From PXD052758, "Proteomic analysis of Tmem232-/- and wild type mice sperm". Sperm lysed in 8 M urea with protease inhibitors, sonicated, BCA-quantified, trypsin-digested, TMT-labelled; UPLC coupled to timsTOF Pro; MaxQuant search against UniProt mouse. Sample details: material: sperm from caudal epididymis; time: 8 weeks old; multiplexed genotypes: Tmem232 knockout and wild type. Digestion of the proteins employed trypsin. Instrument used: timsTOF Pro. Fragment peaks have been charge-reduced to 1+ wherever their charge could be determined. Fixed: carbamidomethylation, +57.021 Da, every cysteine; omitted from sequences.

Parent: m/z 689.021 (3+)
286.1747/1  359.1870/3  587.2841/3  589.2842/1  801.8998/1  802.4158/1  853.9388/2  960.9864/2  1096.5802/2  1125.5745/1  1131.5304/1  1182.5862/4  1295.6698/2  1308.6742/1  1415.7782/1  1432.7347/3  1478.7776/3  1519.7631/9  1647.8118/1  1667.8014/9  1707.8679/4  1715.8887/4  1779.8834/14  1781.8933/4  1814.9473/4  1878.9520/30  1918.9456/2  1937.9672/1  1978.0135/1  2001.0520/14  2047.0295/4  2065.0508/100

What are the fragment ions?
359.19 -> y3 +PDK | 587.28 -> y5 +PM | 1125.57 -> y10 | 1182.59 -> y11 +G | 1295.67 -> y12 +L | 1432.73 -> y13 +H | 1519.76 -> y14 +S | 1779.88 -> y16 +LM[+15.9949] | 1878.95 -> y17 +V | 1978.01 -> y18 +V | 286.17 -> b3 +SVV | 1096.58 -> b10 | 1308.67 -> b12 +PD | 1478.78 -> b14 +GI | 853.94 -> b16++ +PM | 1918.95 -> b18 +PD | 1715.89 -> y16-CH4SO | 1814.95 -> y17-CH4SO | 2065.05 -> p

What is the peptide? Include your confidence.
SVVLM[+15.9949]SHLGRPDGIPMPDK (prob. 99%)

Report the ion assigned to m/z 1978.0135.
m/z 1978.0135 is identified as y18, representing the last 18 residues (VVLMSHLGRPDGIPMPDK), charge 1+.

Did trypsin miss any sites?
Missed cleavages: none.